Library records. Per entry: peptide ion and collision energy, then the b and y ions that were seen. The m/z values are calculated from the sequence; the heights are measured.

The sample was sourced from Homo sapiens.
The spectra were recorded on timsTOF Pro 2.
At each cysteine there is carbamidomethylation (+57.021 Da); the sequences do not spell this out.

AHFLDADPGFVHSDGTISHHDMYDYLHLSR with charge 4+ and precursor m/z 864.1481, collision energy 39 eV
```text
> (209.103;31.5) = b2
> (356.172;22.9) = b3
> (584.283;41.0) = b5
> (654.312;23.4) = b12++
> (655.320;22.7) = b6
> (725.333;29.3) = y11++
> (770.347;100.0) = b7
> (788.441;32.2) = y6
> (924.421;18.8) = b9
> (934.434;28.5) = b18++
> (972.955;41.0) = y16++
> (1066.532;24.1) = y8
> (1071.489;23.7) = b10
> (1071.493;36.4) = b20++
> (1073.984;41.0) = y18++
> (1142.514;38.5) = y19++
> (1170.558;25.1) = b11
> (1192.048;36.6) = y20++
> (1197.572;7.8) = y9
> (1312.599;33.4) = y10
> (1342.619;20.7) = y23++
```

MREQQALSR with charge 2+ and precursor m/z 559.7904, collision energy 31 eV
```text
> (417.191;63.9) = b3
> (446.272;100.0) = y4
> (545.250;50.8) = b4
> (702.389;73.8) = y6
> (744.346;55.5) = b6
> (857.430;53.9) = b7
> (944.462;25.1) = b8
```

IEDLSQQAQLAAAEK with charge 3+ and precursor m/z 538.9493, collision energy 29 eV
```text
> (358.161;100.0) = b3
> (471.245;68.5) = b4
> (489.267;95.8) = y5
> (558.277;64.3) = b5
> (602.351;81.6) = y6
> (686.336;73.8) = b6
> (730.409;57.8) = y7
> (801.446;50.0) = y8
> (814.394;63.7) = b7
> (885.431;32.1) = b8
> (929.505;27.4) = y9
```

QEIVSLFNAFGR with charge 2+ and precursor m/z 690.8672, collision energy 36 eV
```text
> (232.140;17.1) = y2
> (258.108;27.6) = b2
> (371.193;28.1) = b3
> (379.209;50.8) = y3
> (450.246;16.2) = y4
> (470.261;39.6) = b4
> (557.293;43.1) = b5
> (564.289;90.2) = y5
> (670.377;12.9) = b6
> (711.357;45.0) = y6
> (817.445;24.1) = b7
> (824.441;100.0) = y7
> (911.473;71.9) = y8
> (1010.542;49.2) = y9
> (1123.626;34.0) = y10
> (1252.668;20.1) = y11
```

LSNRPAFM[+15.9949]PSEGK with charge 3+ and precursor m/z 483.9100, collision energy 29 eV
```text
> (333.177;25.5) = y3
> (420.209;88.5) = y4
> (467.234;40.9) = b8++
> (471.267;54.8) = b4
> (517.262;34.1) = y5
> (625.303;63.0) = y11++
> (639.357;60.6) = b6
> (664.297;46.6) = y6
> (668.819;100.0) = y12++
> (786.426;57.7) = b7
> (811.365;38.5) = y7
> (933.461;51.5) = b8
> (979.455;44.2) = y9
```

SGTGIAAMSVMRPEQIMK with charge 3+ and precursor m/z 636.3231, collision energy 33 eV
```text
> (246.108;47.2) = b3
> (278.153;21.4) = y2
> (303.130;40.8) = b4
> (416.214;43.4) = b5
> (487.251;19.9) = b6
> (609.820;29.3) = y10++
> (630.315;100.0) = b13++
> (675.341;65.4) = y11++
> (710.859;46.3) = y12++
> (745.391;32.8) = y6
> (746.378;27.0) = y13++
> (802.920;25.5) = y14++
> (831.430;52.5) = y15++
> (881.954;57.5) = y16++
> (901.492;27.6) = y7
> (1218.633;23.8) = y10
```

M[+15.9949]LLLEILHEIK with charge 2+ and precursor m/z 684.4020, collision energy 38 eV
```text
> (260.197;17.7) = y2
> (261.127;50.5) = b2
> (374.211;75.9) = b3
> (389.239;12.4) = y3
> (487.295;30.1) = b4
> (526.298;48.3) = y4
> (616.337;31.2) = b5
> (639.382;51.9) = y5
> (729.422;13.2) = b6
> (752.466;24.3) = y6
> (842.506;20.0) = b7
> (881.509;15.0) = y7
> (979.565;21.2) = b8
> (994.593;100.0) = y8
> (1107.677;68.9) = y9
> (1108.607;5.0) = b9
> (1220.761;4.5) = y10
> (1221.691;8.9) = b10
```